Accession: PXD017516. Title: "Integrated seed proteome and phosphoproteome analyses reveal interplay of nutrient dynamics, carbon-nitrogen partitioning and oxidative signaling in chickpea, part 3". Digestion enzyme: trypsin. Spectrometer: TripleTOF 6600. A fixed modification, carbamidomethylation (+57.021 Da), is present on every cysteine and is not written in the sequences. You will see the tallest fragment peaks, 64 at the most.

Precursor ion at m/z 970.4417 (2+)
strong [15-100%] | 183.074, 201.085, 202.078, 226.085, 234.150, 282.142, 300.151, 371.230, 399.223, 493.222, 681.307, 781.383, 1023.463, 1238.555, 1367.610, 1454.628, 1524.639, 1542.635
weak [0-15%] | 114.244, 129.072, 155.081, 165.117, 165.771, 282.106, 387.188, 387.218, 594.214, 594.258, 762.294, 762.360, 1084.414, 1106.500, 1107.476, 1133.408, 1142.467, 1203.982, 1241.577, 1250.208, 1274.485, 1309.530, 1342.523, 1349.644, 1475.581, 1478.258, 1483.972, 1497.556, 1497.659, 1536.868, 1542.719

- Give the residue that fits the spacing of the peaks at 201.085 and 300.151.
  For a gap of 99.066, the match is valine (V), with residue mass 99.068.

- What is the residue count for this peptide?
  It has 19 residues.

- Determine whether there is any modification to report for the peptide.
  None.

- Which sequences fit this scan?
  EAVVSSENTENVSTSGDSK (99%)

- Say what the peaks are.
  183.07 -> b2-H2O, 201.09 -> b2, 282.14 -> b3-H2O, 300.15 -> b3, 371.23 -> a4, 399.22 -> b4, 493.22 -> y5, 681.31 -> y7, 762.36 -> y8-H2O, 1023.46 -> y10, 1106.50 -> y11-H2O, 1107.48 -> y11-NH3, 1238.56 -> y12, 1241.58 -> b12-H2O, 1367.61 -> y13, 1454.63 -> y14, 1524.64 -> y15-NH3

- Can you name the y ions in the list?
  y5, y7, y10, y12, y13 and y14.

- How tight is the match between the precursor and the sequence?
  +1.8 ppm, based on a calculated m/z of 970.4400.

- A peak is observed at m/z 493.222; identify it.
  Peak at m/z 493.222, assigned y5: the last 5 residues (SGDSK), charge 1+.

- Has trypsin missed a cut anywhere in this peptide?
  No missed sites.